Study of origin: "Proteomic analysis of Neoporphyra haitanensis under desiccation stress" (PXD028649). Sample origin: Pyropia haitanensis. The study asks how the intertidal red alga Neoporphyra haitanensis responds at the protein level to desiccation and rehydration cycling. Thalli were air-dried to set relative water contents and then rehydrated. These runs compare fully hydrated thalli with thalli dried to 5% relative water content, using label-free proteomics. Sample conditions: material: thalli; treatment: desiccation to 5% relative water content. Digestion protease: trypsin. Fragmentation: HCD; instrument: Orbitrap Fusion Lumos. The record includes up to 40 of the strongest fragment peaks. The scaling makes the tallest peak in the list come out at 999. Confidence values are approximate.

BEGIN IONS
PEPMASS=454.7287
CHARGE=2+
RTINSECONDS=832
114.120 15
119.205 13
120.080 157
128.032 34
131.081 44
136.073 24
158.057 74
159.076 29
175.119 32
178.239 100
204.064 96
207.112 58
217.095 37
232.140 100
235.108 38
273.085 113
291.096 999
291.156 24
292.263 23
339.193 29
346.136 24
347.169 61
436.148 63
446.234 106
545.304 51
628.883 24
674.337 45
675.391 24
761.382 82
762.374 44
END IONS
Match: FSEVVN[Deamidated]GR
Chance of being right: 0.99
Could also be: nothing close
PTMs: deamidation on N6 | Elemental formula: C39H61N11O14 | Theoretical neutral mass: 907.4399 Da | Share of listed intensity explained: 31% | Cleavages seen: 7 of 7 | Residues the ladder does not order: none
Fragment matches: Imm-F (120.080), y1 (175.119), a2 (207.112), b2-H2O (217.095), y2 (232.140), b2 (235.108), b3-H2O (346.136), y3 (347.169), y4 (446.234), y5 (545.304), y6 (674.337), y7 (761.382)